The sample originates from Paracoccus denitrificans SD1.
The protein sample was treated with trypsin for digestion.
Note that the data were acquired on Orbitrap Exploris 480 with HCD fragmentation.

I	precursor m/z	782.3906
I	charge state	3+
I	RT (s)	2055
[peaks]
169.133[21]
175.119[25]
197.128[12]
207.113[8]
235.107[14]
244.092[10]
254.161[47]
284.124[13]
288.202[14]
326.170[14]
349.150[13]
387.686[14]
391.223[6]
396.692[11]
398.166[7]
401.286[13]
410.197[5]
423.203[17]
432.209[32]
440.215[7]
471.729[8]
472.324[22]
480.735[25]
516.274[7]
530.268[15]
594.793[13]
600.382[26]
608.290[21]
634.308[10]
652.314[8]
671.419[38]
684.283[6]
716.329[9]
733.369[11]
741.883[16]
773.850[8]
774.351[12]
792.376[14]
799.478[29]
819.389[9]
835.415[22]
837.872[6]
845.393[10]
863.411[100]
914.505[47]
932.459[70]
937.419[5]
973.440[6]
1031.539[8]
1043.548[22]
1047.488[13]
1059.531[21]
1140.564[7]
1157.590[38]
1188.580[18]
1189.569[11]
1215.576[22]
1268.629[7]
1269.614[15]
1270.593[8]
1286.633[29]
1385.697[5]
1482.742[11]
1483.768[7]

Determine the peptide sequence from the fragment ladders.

The uncharged mass of the precursor at m/z 782.3906 (3+) is 2344.150 Da.

Starting from water plus a proton (19.018), the y series reads from the C-terminus:
y1 175.119: +156.101 = R
y2 288.202: +113.083 = L/I
y3 401.286: +113.084 = L/I
y4 472.324: +71.038 = A
y5 600.382: +128.058 = Q
y6 671.419: +71.037 = A
y7 799.478: +128.059 = Q
y8 914.505: +115.027 = D
y9 1043.548: +129.043 = E
y10 1157.590: +114.042 = N
y11 1286.633: +129.043 = E
y12 1385.697: +99.064 = V
y13 1482.742: +97.045 = P
What remains between the final y ion and the whole peptide (MH+)? 862.42 = an unassigned stretch

Start at 1.007 (a proton) and follow the b series from the N-terminus:
b2 254.161: +253.154 = a gap that fits P + R (order open)
b3 391.223: +137.062 = H
b5 634.308: +243.085 = a gap that fits D + Q, or E + N, or G + W (order open)
b7 792.376: +158.068 = a gap that fits A + S, or G + T (order open)
b8 863.411: +71.035 = A
b10 1059.531: +196.120 = a gap that fits P + V (order open)
b11 1188.580: +129.049 = E

So far the sequence reads [gap 253.154]H[gap 243.085][gap 158.068]APVENEDQAQALLR, with masses in place of the unread parts. Read L as L or I.

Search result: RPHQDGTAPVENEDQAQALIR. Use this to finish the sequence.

RP weighs 253.154, for the gap of 253.154.
QD weighs 243.086, for the gap of 243.085.
GT weighs 158.069, for the gap of 158.068.
Its calculated mass is 2344.152 Da, and the precursor gives 2344.150.

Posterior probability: 0.99
Fragment assignments:
* 169.133 = internal-PV-CO
* 175.119 = y1
* 197.128 = internal-PV
* 244.092 = internal-QD
* 254.161 = b2
* 288.202 = y2
* 326.170 = internal-PVE
* 387.686 = b7-H2O 2+
* 391.223 = b3
* 396.692 = b7 2+
* 401.286 = y3
* 423.203 = b8-H2O 2+
* 432.209 = b8 2+
* 440.215 = internal-PVEN
* 471.729 = b9-H2O 2+
* 472.324 = y4
* 480.735 = b9 2+
* 530.268 = b10 2+
* 594.793 = b11 2+
* 600.382 = y5
* 634.308 = b5
* 671.419 = y6
* 684.283 = internal-PVENED
* 716.329 = b13 2+
* 733.369 = y13-NH3 2+
* 741.883 = y13 2+
* 773.850 = b14 2+
* 774.351 = b14 2+ isotope
* 792.376 = b7
* 799.478 = y7
* 835.415 = a8
* 837.872 = b15 2+
* 845.393 = b8-H2O
* 863.411 = b8
* 914.505 = y8
* 937.419 = b17 2+
* 1031.539 = a10
* 1043.548 = y9
* 1059.531 = b10
* 1140.564 = y10-NH3
* 1157.590 = y10
* 1188.580 = b11
* 1268.629 = y11-H2O
* 1269.614 = y11-NH3
* 1286.633 = y11
* 1385.697 = y12
* 1482.742 = y13
Looks chimeric with: YANPADPSQTWTGR (2+), giving b2 235.107, b3 349.150, y8 932.459, y9 1047.488, y11 1215.576